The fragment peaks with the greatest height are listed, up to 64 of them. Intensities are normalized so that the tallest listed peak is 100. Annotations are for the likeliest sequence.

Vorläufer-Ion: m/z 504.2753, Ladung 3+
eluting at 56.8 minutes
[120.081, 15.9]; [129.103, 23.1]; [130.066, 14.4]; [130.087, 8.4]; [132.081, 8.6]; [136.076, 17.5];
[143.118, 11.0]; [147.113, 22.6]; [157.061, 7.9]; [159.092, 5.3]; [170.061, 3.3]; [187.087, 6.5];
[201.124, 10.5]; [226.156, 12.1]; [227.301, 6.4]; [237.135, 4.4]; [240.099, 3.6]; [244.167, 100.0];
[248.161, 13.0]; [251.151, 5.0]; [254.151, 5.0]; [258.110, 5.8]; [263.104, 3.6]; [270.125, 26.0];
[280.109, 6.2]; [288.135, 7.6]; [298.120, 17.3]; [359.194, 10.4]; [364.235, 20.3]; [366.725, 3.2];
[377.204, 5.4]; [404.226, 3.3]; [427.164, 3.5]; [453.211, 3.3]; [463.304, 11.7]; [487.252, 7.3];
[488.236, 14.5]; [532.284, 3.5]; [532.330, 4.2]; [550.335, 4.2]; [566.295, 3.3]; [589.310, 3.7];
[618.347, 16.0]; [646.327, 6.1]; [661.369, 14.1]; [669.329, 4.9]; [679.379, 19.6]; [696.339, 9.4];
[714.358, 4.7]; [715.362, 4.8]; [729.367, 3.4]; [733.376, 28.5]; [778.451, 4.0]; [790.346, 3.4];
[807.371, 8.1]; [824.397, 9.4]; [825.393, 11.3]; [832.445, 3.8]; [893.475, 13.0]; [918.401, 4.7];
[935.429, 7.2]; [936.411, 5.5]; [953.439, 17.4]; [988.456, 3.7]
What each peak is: y1 147.113; y2 248.161; y3 377.204; y5 618.347; y6 733.376; y7 832.445; b3 364.235; b4 463.304; b5 550.335; b6 679.379; b7 778.451; b8 893.475; y1-H2O 129.103; y1-NH3 130.087; y3-H2O 359.194; y4-H2O 487.252; y4-NH3 488.236; y6-H2O 715.362; b5-H2O 532.330; b6-H2O 661.369; int(HVSE) 453.211
Peptide candidates:
1. LLHVSEVDIQETK - 99%
Modifications: none
Formula: C66H111N17O23
Mass error: +0.1 ppm
Backbone bonds with an ion: 9 of 12
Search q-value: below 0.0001

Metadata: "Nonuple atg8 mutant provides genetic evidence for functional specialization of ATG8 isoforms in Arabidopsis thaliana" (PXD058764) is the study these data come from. The sample was sourced from Arabidopsis thaliana. Sample details: strain: Col-0; material: seedlings, 7-day-old; extract: streptavidin pull-down of biotinylated proteins, on-bead trypsin digest. Digestion of the proteins employed trypsin. Note that the data were acquired on Orbitrap Exploris 480 with HCD fragmentation.